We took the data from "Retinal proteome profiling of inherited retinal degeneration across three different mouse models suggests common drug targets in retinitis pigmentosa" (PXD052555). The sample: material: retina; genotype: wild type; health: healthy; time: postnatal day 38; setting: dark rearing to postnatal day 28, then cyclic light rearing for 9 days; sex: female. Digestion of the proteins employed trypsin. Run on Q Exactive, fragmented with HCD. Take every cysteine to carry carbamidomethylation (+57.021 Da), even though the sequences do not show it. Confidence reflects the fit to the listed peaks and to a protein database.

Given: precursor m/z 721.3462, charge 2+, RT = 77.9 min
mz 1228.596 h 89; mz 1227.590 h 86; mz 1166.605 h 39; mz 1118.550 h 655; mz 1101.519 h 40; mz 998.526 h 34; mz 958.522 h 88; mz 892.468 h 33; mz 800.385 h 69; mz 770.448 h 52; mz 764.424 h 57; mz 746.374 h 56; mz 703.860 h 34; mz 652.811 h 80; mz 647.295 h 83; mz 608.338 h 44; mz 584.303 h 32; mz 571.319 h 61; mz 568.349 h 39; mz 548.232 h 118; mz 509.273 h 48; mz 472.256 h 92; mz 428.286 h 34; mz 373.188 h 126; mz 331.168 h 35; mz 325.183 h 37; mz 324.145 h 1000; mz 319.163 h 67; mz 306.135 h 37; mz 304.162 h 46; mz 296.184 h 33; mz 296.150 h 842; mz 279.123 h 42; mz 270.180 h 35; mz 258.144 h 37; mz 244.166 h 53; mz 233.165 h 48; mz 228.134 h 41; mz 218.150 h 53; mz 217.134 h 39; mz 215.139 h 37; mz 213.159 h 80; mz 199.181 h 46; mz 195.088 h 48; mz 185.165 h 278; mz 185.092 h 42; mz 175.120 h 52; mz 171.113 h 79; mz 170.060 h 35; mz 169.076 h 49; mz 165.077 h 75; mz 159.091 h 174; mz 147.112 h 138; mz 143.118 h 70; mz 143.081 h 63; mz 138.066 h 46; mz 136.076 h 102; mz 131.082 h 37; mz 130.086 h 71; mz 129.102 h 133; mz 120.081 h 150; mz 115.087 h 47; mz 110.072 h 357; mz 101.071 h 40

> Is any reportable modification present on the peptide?
No, none to report.

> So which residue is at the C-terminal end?
Lysine, written K.

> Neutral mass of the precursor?
The calculation (m/z − 1.00728) × 2 returns 1440.678 Da.

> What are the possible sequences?
1) HWPFQVVNDGDK, probability 99%

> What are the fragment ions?
ion	m/z
immonium Q	101.071
immonium H	110.072
immonium F	120.081
y1-H2O+	129.102
y1-NH3+	130.086
y1+	147.112
immonium W	159.091
int(QV)	228.134
a2+	296.150
b2-H2O+	306.135
y3+	319.163
b2+	324.145
int(PFQ)	373.188
int(PFQV)	472.256
y5+	548.232
y6+	647.295
y11++	652.811
y7+	746.374
y10-NH3+	1101.519
y10+	1118.550

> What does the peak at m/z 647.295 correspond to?
What appears at m/z 647.295 is y6+, namely the last 6 residues (VNDGDK), charge 1+.

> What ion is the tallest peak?
The ion observed at m/z 324.145 is b2+. It represents the first 2 residues (HW), charge 1+.

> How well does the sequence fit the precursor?
Computed m/z 721.3466, giving -0.5 ppm error.